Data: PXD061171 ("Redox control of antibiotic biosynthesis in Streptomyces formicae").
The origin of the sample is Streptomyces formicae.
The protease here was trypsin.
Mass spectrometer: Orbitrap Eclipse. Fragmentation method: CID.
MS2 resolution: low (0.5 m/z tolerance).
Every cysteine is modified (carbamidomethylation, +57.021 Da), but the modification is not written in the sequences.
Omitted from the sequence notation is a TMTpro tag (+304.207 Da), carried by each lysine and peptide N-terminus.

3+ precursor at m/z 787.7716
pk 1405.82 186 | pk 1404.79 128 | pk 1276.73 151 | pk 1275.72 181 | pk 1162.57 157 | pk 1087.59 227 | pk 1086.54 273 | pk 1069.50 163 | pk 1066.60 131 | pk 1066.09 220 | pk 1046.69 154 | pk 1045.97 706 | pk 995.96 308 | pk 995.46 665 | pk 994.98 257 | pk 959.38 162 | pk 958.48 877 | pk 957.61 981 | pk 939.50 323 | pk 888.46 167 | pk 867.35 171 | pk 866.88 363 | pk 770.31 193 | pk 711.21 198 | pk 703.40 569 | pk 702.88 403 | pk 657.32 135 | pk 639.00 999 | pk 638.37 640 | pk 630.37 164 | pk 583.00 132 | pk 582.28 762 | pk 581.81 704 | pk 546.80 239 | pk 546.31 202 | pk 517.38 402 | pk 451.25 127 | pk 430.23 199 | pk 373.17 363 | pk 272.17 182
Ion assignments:
272.17	y2
373.17	y3
430.23	y4
630.37	y6
1086.54	y10
517.38	b2
546.31	b7++
1162.57	b8
581.81	b8++
1275.72	b9
638.37	b9++
1404.79	b10
702.88	b10++
866.88	b13++
995.46	b16++
1045.97	b17++
1069.50	y10-NH3
957.61	y9 or b15-H2O++
1087.59	y10 M+1
1276.73	b9 M+1
Candidate: LVPGFCLAIEPMVSLGTPR - 90%
Chemical formula: C101[13C]7H178N24[15N]2O28S2; Error: +0.4 ppm; Cleavages seen: 9 of 18; Taxon: Streptomyces formicae; Observed mass: 2360.293 Da